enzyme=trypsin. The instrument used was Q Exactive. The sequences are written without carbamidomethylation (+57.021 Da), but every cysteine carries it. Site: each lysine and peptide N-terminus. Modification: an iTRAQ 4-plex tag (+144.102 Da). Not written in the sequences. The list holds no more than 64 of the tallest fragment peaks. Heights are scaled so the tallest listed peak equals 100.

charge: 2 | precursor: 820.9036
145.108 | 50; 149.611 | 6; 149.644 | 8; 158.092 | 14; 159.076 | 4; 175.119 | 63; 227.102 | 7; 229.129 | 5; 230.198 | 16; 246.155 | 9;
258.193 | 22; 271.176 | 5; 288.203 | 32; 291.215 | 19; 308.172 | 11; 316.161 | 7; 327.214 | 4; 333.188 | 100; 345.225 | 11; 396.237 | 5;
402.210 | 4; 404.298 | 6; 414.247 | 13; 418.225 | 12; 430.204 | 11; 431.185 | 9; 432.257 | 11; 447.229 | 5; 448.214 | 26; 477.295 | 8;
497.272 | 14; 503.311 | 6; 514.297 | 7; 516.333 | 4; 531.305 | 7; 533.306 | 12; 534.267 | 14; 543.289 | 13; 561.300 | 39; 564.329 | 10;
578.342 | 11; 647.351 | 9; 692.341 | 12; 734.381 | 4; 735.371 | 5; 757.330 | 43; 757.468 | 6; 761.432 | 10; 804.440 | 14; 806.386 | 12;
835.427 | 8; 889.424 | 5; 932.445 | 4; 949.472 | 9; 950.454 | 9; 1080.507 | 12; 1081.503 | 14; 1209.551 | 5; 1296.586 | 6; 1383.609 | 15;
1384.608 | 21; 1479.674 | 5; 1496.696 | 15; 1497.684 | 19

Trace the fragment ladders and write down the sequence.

The precursor at m/z 820.9036 with charge 2+ has a neutral mass of 1639.793 Da.

y ladder from the C-terminus, baseline water + proton = 19.018:
y1 175.119: +156.101 = R
y2 246.155: +71.036 = A
y3 333.188: +87.033 = S
y4 447.229: +114.041 = N
y6 647.351: +200.122 = a gap that could be L/I + S, or T + V
y7 734.381: +87.030 = S
y8 835.427: +101.046 = T
y9 949.472: +114.045 = N
y10 1080.507: +131.035 = M
y11 1209.551: +129.044 = E
y12 1296.586: +87.035 = S
y13 1383.609: +87.023 = S
Delta (MH+ - last y): 257.19 = L/I with the terminal +144.10

b series, read from the N-terminus, starting from a proton (1.007):
b1 258.193: +257.186 = L/I with the terminal +144.10
b2 345.225: +87.032 = S
b3 432.257: +87.032 = S
b4 561.300: +129.043 = E
b5 692.341: +131.041 = M
b6 806.386: +114.045 = N

Sequence with mass gaps: LSSEMNTS[200.122 Da]NSAR. I and L are not distinguished.

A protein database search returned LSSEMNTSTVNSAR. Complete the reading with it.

Gap 200.122 -> TV (200.116)
Calculated mass 1639.796 Da; observed 1639.793 Da.

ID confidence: confident, 99%
Fragment annotation: {"tag ion": 145.11, "y1-NH3": 158.09, "SA internal": 159.08, "y1": 175.12, "y2-NH3": 229.13, "a1": 230.20, "y2": 246.16, "b1": 258.19, "y3-NH3": 316.16, "b2-H2O": 327.21, "y3": 333.19, "b2": 345.23, "b3-H2O": 414.25, "y4-NH3": 430.20, "b3": 432.26, "y4": 447.23, "a4": 533.31, "b4-H2O": 543.29, "b4": 561.30, "y6": 647.35, "b5": 692.34, "y7": 734.38, "b6": 806.39, "y8": 835.43, "b7-H2O": 889.42, "y9-NH3": 932.45, "y9": 949.47, "y10": 1080.51, "y10 M+1": 1081.50, "y11": 1209.55, "y12": 1296.59, "y13": 1383.61, "y13 M+1": 1384.61}